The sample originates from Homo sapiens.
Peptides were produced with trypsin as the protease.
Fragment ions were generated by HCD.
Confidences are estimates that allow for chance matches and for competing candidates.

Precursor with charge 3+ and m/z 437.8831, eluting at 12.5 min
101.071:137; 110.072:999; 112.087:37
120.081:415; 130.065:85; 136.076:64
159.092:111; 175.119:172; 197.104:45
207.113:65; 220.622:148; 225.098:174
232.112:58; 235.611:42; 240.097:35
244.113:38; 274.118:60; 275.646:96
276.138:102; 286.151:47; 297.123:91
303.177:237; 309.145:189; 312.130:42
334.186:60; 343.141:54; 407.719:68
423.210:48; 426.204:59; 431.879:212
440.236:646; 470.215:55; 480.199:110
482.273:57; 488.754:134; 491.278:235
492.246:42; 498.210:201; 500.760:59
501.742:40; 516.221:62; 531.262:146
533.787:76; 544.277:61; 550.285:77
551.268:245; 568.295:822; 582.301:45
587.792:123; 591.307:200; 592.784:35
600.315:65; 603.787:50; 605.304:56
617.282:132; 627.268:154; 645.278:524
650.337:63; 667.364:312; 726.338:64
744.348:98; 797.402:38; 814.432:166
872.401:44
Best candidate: HSSWFVQHQR - 0.99
Modifications: none
Formula: C59H82N20O15
Calculated mass: 1310.6269 Da
Mass error: +0.5 ppm
Intensity explained: 77%
Observed mass: 1310.627 Da
Peak labels:
175.119 y1
303.177 y2
440.236 y3
220.622 y3++
568.295 y4
667.364 y5
334.186 y5++
814.432 y6
407.719 y6++
500.760 y7++
544.277 y8++
587.792 y9++
225.098 b2
312.130 b3
498.210 b4
645.278 b5
744.348 b6
872.401 b7
286.151 y2-NH3
423.210 y3-NH3
550.285 y4-H2O
551.268 y4-NH3
276.138 y4-NH3++
650.337 y5-NH3
797.402 y6-NH3
492.246 y7-NH3++
480.199 b4-H2O
627.268 b5-H2O
726.338 b6-H2O
197.104 a2
470.215 a4
617.282 a5
431.879 parent-H2O+++
274.118 internal-SW
101.071 immonium Q
110.072 immonium H
112.087 immonium R-NH3
120.081 immonium F
159.092 immonium W